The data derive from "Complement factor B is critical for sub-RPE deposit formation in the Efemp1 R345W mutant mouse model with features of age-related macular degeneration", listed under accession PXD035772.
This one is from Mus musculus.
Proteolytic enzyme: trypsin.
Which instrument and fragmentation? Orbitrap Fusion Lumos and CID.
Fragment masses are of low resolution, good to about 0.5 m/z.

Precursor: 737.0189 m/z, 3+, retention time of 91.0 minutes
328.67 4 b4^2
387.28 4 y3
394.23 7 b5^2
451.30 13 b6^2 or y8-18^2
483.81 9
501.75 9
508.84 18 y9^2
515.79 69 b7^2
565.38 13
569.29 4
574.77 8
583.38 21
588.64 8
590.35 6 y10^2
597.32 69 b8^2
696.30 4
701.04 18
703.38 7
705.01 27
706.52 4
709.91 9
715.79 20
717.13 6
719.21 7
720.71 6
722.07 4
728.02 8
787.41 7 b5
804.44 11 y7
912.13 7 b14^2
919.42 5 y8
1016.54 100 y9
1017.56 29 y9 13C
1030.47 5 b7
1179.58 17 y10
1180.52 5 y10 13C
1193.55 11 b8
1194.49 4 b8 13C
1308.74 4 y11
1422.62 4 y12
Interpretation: [TMT6plex]-M[Oxidation]AHAMNEYPDSC[Carbamidomethyl]AVLVR
Confidence: weak, 55%
Could also be: [TMT6plex]-MAHAM[Oxidation]NEYPDSC[Carbamidomethyl]AVLVR [weak, 40%]
Too few site-determining ions to place the modification firmly.
Measured neutral mass: 2208.035 Da